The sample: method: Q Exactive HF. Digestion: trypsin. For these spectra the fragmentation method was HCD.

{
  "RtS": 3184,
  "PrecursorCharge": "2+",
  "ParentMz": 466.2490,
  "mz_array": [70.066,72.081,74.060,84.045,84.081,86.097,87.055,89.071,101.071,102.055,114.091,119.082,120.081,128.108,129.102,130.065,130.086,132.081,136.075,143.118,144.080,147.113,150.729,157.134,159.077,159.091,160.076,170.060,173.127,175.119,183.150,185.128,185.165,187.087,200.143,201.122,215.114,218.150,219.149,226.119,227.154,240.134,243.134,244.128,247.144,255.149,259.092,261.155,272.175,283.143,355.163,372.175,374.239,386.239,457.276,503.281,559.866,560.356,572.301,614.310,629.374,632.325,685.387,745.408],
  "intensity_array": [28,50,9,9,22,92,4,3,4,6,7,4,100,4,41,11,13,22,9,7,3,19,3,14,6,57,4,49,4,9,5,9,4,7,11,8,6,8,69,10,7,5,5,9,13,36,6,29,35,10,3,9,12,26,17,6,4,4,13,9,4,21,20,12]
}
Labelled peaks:
147.11	y1
261.16	y2
374.24	y3
503.28	y4
632.33	y5
745.41	y6
129.10	y1-H2O
130.09	y1-NH3
244.13	y2-NH3
614.31	y5-H2O
272.18	a2
372.18	internal LEE
84.05	Imm-E-H2O
84.08	Imm-K-NH3
86.10	Imm-L/I
87.06	Imm-N
102.06	Imm-E
159.09	Imm-W
Candidate peptides:
  WLEEINK, firm, 99%
PTMs: none
Precursor error: +2.5 ppm
Share of listed intensity explained: 38%
Bonds covered: 6 of 6
Precursor neutral mass: 930.483 Da
Residues whose order the peaks leave open: none